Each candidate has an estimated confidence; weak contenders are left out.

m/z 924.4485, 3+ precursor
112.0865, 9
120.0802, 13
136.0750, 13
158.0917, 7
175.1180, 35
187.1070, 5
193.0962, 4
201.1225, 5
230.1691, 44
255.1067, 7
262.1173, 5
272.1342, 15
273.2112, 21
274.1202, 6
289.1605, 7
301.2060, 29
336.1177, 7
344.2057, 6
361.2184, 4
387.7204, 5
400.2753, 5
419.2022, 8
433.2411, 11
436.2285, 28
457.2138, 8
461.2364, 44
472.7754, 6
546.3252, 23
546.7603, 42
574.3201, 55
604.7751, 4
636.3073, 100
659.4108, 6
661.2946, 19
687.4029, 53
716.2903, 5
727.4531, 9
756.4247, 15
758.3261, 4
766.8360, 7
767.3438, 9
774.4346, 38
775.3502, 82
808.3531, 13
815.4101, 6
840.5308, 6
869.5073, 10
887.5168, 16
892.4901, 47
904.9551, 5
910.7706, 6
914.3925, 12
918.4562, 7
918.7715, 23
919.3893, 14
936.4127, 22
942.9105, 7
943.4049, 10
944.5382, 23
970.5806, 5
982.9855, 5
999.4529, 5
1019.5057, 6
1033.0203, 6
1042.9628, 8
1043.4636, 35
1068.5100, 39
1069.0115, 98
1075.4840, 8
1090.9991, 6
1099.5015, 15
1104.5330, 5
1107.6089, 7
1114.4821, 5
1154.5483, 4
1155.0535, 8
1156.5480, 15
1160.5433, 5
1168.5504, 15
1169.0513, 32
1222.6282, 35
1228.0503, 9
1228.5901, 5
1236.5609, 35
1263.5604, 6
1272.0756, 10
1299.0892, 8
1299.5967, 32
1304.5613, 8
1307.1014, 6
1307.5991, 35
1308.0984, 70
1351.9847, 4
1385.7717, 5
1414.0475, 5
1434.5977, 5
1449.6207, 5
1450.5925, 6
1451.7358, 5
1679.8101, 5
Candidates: {"[TMT6plex]-AC[Carbamidomethyl]LISLGYDVENDRQGDAEFNR": "99%"}
Error: +1.9 ppm
Cleavages seen: 17 of 21
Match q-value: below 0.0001
From protein: Actinin alpha 4 (ACTN4, A0ABI8AA22)
Neutral mass: 2770.324 Da
Peak identities: 636.3073 -> y(5), 1069.0115 -> b(17) 2+ isotope, 775.3502 -> y(13) 2+, 574.3201 -> b(3), 687.4029 -> b(4), 461.2364 -> b(2), 230.1691 -> whole tag, 546.7603 -> y(9) 2+, 1068.5100 -> b(17) 2+, 774.4346 -> b(5), 1222.6282 -> b(9), 175.1180 -> y(1), 1169.0513 -> b(19) 2+ isotope, 301.2060 -> b(1), 436.2285 -> y(3), 944.5382 -> b(7), 546.3252 -> a(3), 918.7715 -> precursor-NH3 3+, 936.4127 -> y(8), 273.2112 -> a(1), 661.2946 -> y(11) 2+, 887.5168 -> b(6), 272.1342 -> y(2)-NH3, 1168.5504 -> b(19) 2+, 756.4247 -> b(5)-H2O, 1099.5015 -> y(19) 2+, 919.3893 -> y(8)-NH3, 136.0750 -> immonium Y, 808.3531 -> y(7), 120.0802 -> immonium F, 914.3925 -> y(15) 2+, 433.2411 -> a(2), 869.5073 -> b(6)-H2O, 943.4049 -> y(16) 2+ isotope, 112.0865 -> immonium R-NH3, 767.3438 -> y(13)-NH3 2+ isotope, 1075.4840 -> y(9)-NH3, 419.2022 -> y(3)-NH3, 1042.9628 -> y(18) 2+, 457.2138 -> int(DRQG), 1304.5613 -> y(11)-NH3, 289.1605 -> y(2), 766.8360 -> y(13)-NH3 2+, 158.0917 -> y(1)-NH3, 918.4562 -> b(14) 2+, 942.9105 -> y(16) 2+, 1107.6089 -> b(8), 336.1177 -> int(GYD), 659.4108 -> a(4), 1090.9991 -> y(19)-NH3 2+, 274.1202 -> int(C[Carbamidomethyl]L), 262.1173 -> int(FN), 1679.8101 -> b(13), 201.1225 -> int(IS), 999.4529 -> y(17) 2+

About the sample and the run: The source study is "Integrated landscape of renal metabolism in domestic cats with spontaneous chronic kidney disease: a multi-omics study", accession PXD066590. Derived from Felis catus. Protease used: trypsin. Acquisition was done on Orbitrap Fusion Lumos.